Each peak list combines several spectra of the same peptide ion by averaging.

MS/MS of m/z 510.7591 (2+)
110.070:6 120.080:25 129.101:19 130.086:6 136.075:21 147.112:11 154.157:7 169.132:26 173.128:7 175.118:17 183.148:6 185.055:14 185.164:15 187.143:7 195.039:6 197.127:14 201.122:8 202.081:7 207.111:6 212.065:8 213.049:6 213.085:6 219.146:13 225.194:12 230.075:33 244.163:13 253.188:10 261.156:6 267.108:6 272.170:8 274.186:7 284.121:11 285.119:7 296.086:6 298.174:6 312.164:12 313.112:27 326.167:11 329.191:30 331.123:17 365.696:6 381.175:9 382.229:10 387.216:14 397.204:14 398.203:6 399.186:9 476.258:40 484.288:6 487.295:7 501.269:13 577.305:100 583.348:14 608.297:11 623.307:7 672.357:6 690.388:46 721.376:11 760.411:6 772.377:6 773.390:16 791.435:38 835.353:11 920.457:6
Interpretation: DNTLTFGPR
Est. probability: 99%
Other possibilities: none in contention
Modifications: none | Molecular formula: C44H69N13O15 | Intensity explained: 48% | Cleavages seen: 7 of 8 | From protein: Large ribosomal subunit protein uL6 (rplF, P0AG55) | Stretches of unproven order: D1-N2
Fragment annotation: {"y5": 577.305, "y6": 690.388, "y4": 476.258, "y7": 791.435, "b2": 230.075, "y3": 329.191, "b3-H2O": 313.112, "immonium F": 120.080, "b3": 331.123, "y1": 175.118, "y7-H2O++": 387.216, "y3-NH3": 312.164, "b2-H2O": 212.065, "y2": 272.170, "a2": 202.081, "b2-NH3": 213.049}

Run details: The sample was sourced from Escherichia coli. Fragmentation = HCD.